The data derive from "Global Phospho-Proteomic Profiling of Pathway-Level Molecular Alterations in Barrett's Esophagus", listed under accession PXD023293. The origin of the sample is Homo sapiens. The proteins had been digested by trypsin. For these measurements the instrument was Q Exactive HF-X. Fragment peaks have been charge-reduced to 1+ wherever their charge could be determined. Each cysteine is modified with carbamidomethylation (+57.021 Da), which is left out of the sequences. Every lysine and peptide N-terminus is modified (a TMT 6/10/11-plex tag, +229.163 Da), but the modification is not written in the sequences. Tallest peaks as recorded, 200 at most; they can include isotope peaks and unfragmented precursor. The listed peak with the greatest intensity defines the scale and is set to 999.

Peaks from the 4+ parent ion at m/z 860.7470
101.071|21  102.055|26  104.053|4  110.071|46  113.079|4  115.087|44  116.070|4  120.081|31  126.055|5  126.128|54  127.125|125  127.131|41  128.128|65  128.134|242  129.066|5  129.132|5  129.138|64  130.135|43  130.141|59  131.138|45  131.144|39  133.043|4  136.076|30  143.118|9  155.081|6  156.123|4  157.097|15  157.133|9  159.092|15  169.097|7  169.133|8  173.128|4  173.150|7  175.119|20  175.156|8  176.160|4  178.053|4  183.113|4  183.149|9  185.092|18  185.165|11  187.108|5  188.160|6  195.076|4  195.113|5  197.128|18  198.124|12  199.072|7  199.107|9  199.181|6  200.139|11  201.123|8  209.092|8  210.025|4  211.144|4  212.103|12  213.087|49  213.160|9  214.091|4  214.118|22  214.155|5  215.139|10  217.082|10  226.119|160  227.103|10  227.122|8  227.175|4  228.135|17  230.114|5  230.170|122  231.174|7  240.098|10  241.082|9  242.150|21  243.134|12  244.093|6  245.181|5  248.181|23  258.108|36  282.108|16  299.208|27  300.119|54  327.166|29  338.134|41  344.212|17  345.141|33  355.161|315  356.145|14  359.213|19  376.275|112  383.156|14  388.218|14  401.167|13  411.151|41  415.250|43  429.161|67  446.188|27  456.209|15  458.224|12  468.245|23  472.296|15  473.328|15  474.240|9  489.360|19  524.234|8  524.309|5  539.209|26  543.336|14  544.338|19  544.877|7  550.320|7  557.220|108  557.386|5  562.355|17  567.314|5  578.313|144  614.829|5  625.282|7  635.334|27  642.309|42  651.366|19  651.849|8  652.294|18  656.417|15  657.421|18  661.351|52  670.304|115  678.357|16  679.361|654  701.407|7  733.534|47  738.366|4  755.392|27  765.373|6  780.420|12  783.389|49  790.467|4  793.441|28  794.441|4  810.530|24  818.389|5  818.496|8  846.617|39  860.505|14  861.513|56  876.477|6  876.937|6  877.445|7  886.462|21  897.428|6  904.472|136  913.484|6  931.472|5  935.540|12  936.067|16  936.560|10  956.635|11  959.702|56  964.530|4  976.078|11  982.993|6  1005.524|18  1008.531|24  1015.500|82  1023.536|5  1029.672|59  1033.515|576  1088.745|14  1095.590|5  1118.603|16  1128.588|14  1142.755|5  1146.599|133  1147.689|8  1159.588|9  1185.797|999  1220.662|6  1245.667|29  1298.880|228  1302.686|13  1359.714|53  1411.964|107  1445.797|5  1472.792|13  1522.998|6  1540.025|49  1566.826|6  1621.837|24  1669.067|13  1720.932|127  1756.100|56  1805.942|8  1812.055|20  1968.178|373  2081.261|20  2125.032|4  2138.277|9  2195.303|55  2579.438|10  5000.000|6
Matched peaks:
* 101.07 = immonium Q
* 102.06 = immonium E
* 126.13 = reporter ion
* 127.13 = reporter ion
* 127.13 = reporter ion
* 128.13 = reporter ion
* 128.13 = reporter ion
* 129.13 = reporter ion
* 129.14 = reporter ion
* 130.14 = reporter ion
* 130.14 = reporter ion
* 131.14 = reporter ion
* 131.14 = reporter ion
* 136.08 = immonium Y
* 157.10 = internal VG
* 183.15 = internal IP-CO
* 185.09 = internal PD-CO
* 185.17 = internal IV-CO
* 198.12 = internal PQ-CO
* 199.07 = internal SE-H2O
* 199.11 = internal TP
* 199.18 = internal LL-CO
* 209.09 = internal PE-H2O
* 211.14 = internal IP
* 213.09 = internal PD
* 213.16 = internal IV
* 214.09 = internal PD iso1
* 214.12 = internal VGG
* 214.16 = internal QL-CO
* 215.14 = internal EI-CO
* 217.08 = internal SE
* 226.12 = internal PQ
* 227.10 = internal PE
* 227.12 = internal PQ iso1
* 227.18 = internal LL
* 228.14 = internal GGI
* 230.11 = internal QE-CO
* 230.17 = cleaved tag
* 231.17 = cleaved tag iso1
* 240.10 = internal QE-H2O
* 242.15 = internal QL
* 243.13 = internal EI
* 245.18 = y2^3+
* 258.11 = internal QE
* 282.11 = internal PDS-H2O
* 300.12 = internal PDS
* 327.17 = internal TPQ
* 344.21 = b1
* 345.14 = internal SEQ
* 355.16 = internal PQE
* 376.28 = y1
* 415.25 = b2
* 429.16 = internal PDSE
* 456.21 = internal TPQE
* 458.22 = internal SEQL
* 468.25 = internal PQEI
* 544.88 = y5^2+
* 550.32 = a3
* 557.22 = internal PDSEQ
* 567.31 = internal PQEIV
* 578.31 = b3
* 651.37 = a4
* 661.35 = b4-H2O
* 670.30 = internal PDSEQL
* 679.36 = b4
* 733.53 = y2
* 810.53 = internal PELLK
* 846.62 = y3
* 876.48 = a6
* 886.46 = b6-H2O
* 904.47 = b6
* 936.07 = y12^2+
* 959.70 = y4
* 976.08 = y13-NH3^2+
* 1005.52 = a7
* 1015.50 = b7-H2O
* 1033.52 = b7
* 1088.75 = y5
* 1118.60 = a8
* 1128.59 = b8-H2O
* 1146.60 = b8
* 1147.69 = y17^2+
* 1185.80 = y6
* 1245.67 = b9
* 1298.88 = y7
* 1302.69 = b10
* 1359.71 = b11
* 1411.96 = y8
* 1472.79 = b12
* 1523.00 = y9-NH3
* 1540.03 = y9
* 1669.07 = y10
* 1756.10 = y11
* 1968.18 = y13
* 2081.26 = y14
* 2138.28 = y15
* 2195.30 = y16
Top candidate: NAYTPQEIVGGIPDSEQLLPELLKK
Certainty: high, 99%
Matched intensity: 81%
Cleavages seen: 23 of 24
Species: Homo sapiens
Measured neutral mass: 3438.959 Da